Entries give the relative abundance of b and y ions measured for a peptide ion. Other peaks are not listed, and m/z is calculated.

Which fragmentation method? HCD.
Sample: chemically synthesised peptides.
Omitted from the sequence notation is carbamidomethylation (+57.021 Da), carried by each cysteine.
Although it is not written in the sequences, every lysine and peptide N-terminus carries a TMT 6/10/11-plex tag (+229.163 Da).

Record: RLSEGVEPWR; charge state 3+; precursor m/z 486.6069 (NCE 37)
175.119; 100% [y(1)]
193.639; 13% [b(1) 2+]
229.629; 10% [y(3) 2+]
358.219; 15% [b(4) 2+]
361.198; 8% [y(2)]
386.729; 27% [b(5) 2+]
436.264; 32% [b(6) 2+]
458.251; 97% [y(3)]
500.785; 94% [b(7) 2+]
549.311; 25% [b(8) 2+]
587.294; 28% [y(4)]
642.351; 8% [b(9) 2+]
686.362; 9% [y(5)]
743.383; 26% [y(6)]
772.451; 12% [b(5)]
871.520; 9% [b(6)]
959.458; 8% [y(8)]
1000.562; 8% [b(7)]
1072.542; 8% [y(9)]

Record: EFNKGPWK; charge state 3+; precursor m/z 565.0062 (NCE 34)
359.213; 58% [b(1)]
376.276; 61% [y(1)]
489.295; 58% [b(4) 2+]
506.281; 17% [b(2)]
517.805; 76% [b(5) 2+]
537.347; 39% [y(5) 2+]
562.355; 11% [y(2)]
566.332; 14% [b(6) 2+]
594.369; 46% [y(6) 2+]
620.324; 18% [b(3)]
659.408; 59% [y(3)]
667.903; 100% [y(7) 2+]
716.429; 60% [y(4)]

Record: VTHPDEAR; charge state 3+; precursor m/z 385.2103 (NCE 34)
175.119; 38% [y(1)]
246.156; 54% [y(2)]
294.143; 42% [y(5) 2+]
329.239; 55% [b(1)]
375.199; 59% [y(3)]
390.216; 5% [b(5) 2+]
430.286; 100% [b(2)]
490.226; 88% [y(4)]
567.345; 17% [b(3)]
587.278; 69% [y(5)]

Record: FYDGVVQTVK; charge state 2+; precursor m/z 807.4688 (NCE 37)
376.276; 71% [y(1)]
377.239; 48% [b(1)]
451.797; 6% [y(6) 2+]
475.344; 28% [y(2)]
540.302; 22% [b(2)]
576.392; 36% [y(3)]
655.329; 100% [b(3)]
704.450; 33% [y(4)]
712.350; 41% [b(4)]
803.519; 29% [y(5)]
811.419; 65% [b(5)]
902.587; 7% [y(6)]
910.487; 41% [b(6)]
959.609; 38% [y(7)]
1038.546; 27% [b(7)]
1074.636; 12% [y(8)]
1139.593; 13% [b(8)]
1237.699; 15% [y(9)]
1238.662; 10% [b(9)]

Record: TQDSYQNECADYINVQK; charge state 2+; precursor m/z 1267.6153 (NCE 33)
331.218; 19% [b(1)]
376.276; 64% [y(1)]
459.276; 18% [b(2)]
504.334; 67% [y(2)]
574.303; 100% [b(3)]
603.403; 30% [y(3)]
661.335; 22% [b(4)]
717.446; 59% [y(4)]
824.399; 24% [b(5)]
830.530; 18% [y(5)]
952.457; 27% [b(6)]
993.593; 42% [y(6)]
1066.500; 14% [b(7)]
1108.620; 11% [y(7)]
1179.657; 8% [y(8)]
1195.543; 17% [b(8)]
1339.688; 10% [y(9)]
1355.573; 7% [b(9)]
1426.611; 4% [b(10)]
1468.730; 4% [y(10)]
1541.638; 15% [b(11)]
1582.773; 5% [y(11)]
1704.701; 4% [b(12)]
1710.832; 2% [y(12)]
1817.785; 4% [b(13)]
1960.927; 2% [y(14)]

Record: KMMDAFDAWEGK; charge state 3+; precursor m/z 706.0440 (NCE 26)
294.218; 2% [b(1) 2+]
359.738; 1% [b(2) 2+]
374.713; 7% [y(4) 2+]
376.276; 6% [y(1)]
410.232; 2% [y(5) 2+]
425.258; 6% [b(3) 2+]
433.297; 52% [y(2)]
482.772; 62% [b(4) 2+]
518.290; 13% [b(5) 2+]
562.340; 46% [y(3)]
591.824; 24% [b(6) 2+]
649.338; 100% [b(7) 2+]
684.856; 78% [b(8) 2+]
748.419; 32% [y(4)]
777.896; 36% [b(9) 2+]
819.456; 37% [y(5)]
842.417; 47% [b(10) 2+]
870.928; 4% [b(11) 2+]
934.483; 13% [y(6)]
964.536; 2% [b(4)]
1035.573; 3% [b(5)]
1081.552; 4% [y(7)]
1152.589; 17% [y(8)]
1182.642; 2% [b(6)]
1267.616; 2% [y(9)]
1297.668; 4% [b(7)]
1368.706; 6% [b(8)]

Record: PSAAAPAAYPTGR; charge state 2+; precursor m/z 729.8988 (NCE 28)
175.119; 26% [y(1)]
232.140; 5% [y(2)]
414.255; 25% [b(2)]
430.241; 36% [y(4)]
485.292; 38% [b(3)]
556.329; 44% [b(4)]
593.304; 11% [y(5)]
627.366; 100% [b(5)]
735.378; 7% [y(7)]
795.456; 14% [b(7)]
832.431; 73% [y(8)]
866.493; 31% [b(8)]
903.468; 26% [y(9)]
974.505; 31% [y(10)]
1029.557; 45% [b(9)]
1045.542; 13% [y(11)]

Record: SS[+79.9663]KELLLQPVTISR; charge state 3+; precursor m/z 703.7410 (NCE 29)
175.119; 25% [y(1)]
262.151; 4% [y(2)]
317.202; 3% [b(1)]
375.235; 3% [y(3)]
400.735; 3% [y(7) 2+]
421.233; 15% [b(3) 2+]
476.283; 4% [y(4)]
484.201; 8% [b(2)]
485.754; 35% [b(4) 2+]
542.296; 53% [b(5) 2+]
598.838; 55% [b(6) 2+]
655.380; 53% [b(7) 2+]
672.404; 100% [y(6)]
719.410; 95% [b(8) 2+]
800.462; 26% [y(7)]
813.511; 29% [y(12) 2+]
817.470; 4% [b(10) 2+]
913.547; 24% [y(8)]
1026.631; 18% [y(9)]
1139.715; 11% [y(10)]

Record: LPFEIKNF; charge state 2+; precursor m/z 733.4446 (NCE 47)
343.254; 100% [b(1)]
440.307; 12% [b(2)]
587.375; 11% [b(3)]
637.387; 31% [y(3)]
716.418; 24% [b(4)]
750.471; 17% [y(4)]
879.514; 10% [y(5)]
1026.582; 9% [y(6)]
1123.635; 13% [y(7)]

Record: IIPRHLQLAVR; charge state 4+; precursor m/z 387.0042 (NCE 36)
175.119; 63% [y(1)]
274.187; 30% [y(2)]
282.855; 7% [b(5) 3+]
343.254; 61% [b(1)]
345.224; 67% [y(3)]
355.250; 100% [b(4) 2+]
423.779; 63% [b(5) 2+]
456.338; 50% [b(2)]
458.309; 58% [y(4)]
480.321; 28% [b(6) 2+]
544.351; 16% [b(7) 2+]
545.336; 9% [y(9) 2+]
586.367; 14% [y(5)]
709.492; 22% [b(4)]
836.510; 6% [y(7)]

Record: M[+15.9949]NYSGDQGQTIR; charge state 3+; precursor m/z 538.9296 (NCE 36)
175.119; 43% [y(1)]
288.203; 11% [y(2)]
389.251; 29% [y(3)]
517.309; 18% [y(4)]
574.331; 88% [y(5)]
702.389; 100% [y(6)]
817.416; 39% [y(7)]
874.438; 60% [y(8)]
961.470; 62% [y(9)]

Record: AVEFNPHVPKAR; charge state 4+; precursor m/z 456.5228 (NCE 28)
175.119; 3% [y(1)]
301.207; 4% [b(1)]
312.870; 10% [y(6) 3+]
345.220; 77% [y(7) 3+]
350.737; 30% [y(4) 2+]
383.235; 3% [y(8) 3+]
400.276; 52% [b(2)]
432.258; 7% [y(9) 3+]
468.801; 39% [y(6) 2+]
512.774; 5% [b(7) 2+]
517.327; 100% [y(7) 2+]
529.318; 44% [b(3)]
550.324; 2% [b(11) 3+]
562.309; 2% [b(8) 2+]
574.349; 8% [y(8) 2+]
647.883; 3% [y(9) 2+]
676.387; 19% [b(4)]
700.467; 4% [y(4)]
790.430; 14% [b(5)]
799.535; 1% [y(5)]

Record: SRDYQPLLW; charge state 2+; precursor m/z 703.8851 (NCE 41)
205.097; 29% [y(1)]
317.202; 4% [b(1)]
318.181; 8% [y(2)]
376.200; 15% [b(4) 2+]
440.230; 91% [b(5) 2+]
473.303; 8% [b(2)]
488.756; 100% [b(6) 2+]
528.318; 3% [y(4)]
545.298; 33% [b(7) 2+]
588.330; 21% [b(3)]
751.394; 27% [b(4)]
879.452; 53% [b(5)]
976.505; 9% [b(6)]
1089.589; 10% [b(7)]
1090.568; 9% [y(8)]
1202.673; 2% [b(8)]

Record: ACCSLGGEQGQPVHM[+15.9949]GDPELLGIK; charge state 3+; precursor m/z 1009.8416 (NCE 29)
301.207; 9% [b(1)]
376.276; 35% [y(1)]
489.360; 9% [y(2)]
546.381; 30% [y(3)]
659.465; 17% [y(4)]
708.301; 9% [b(4)]
727.897; 13% [y(11) 2+]
772.549; 9% [y(5)]
821.385; 17% [b(5)]
825.958; 13% [y(13) 2+]
855.898; 17% [b(14) 2+]
878.406; 13% [b(6)]
929.416; 4% [b(15) 2+]
935.428; 9% [b(7)]
998.645; 100% [y(7)]
1015.440; 26% [b(17) 2+]
1064.470; 22% [b(8)]
1170.693; 22% [y(9)]
1192.529; 13% [b(9)]
1249.550; 13% [b(10)]
1317.729; 9% [y(10)]
1377.609; 57% [b(11)]
1454.787; 4% [y(11)]
1573.730; 22% [b(13)]